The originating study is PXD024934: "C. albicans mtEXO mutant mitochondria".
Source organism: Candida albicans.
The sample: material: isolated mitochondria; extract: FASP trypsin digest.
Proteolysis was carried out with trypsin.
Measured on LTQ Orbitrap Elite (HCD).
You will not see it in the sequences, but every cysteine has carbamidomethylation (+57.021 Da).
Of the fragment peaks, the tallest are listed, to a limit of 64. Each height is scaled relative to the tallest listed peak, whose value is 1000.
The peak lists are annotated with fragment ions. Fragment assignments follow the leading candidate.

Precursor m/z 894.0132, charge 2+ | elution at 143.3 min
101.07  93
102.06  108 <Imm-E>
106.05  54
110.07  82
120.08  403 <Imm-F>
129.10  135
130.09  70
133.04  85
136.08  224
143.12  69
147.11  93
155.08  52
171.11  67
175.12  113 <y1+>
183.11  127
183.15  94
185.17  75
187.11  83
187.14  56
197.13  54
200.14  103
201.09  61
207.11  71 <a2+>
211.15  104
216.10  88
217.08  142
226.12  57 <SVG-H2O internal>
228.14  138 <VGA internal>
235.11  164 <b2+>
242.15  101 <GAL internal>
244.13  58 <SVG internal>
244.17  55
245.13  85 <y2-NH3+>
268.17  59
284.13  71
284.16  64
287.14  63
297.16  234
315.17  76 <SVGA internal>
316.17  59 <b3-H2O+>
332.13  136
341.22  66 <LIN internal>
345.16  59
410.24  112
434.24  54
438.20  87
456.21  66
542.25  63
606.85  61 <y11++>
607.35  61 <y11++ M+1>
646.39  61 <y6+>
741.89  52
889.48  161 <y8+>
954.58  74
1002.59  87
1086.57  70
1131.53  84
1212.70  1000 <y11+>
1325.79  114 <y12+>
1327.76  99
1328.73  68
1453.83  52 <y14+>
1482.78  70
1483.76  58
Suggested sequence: FSVGALPLINEATVISR (confidence 90%)
Modified residues: none
Chemical formula: C81H135N21O24
Calculated monoisotopic mass: 1785.9989 Da
Bond coverage: 7 of 16
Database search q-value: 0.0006
Protein match: Protein channel (TOM70, Q59LZ5)
Taxon: Candida albicans
Neutral mass: 1786.012 Da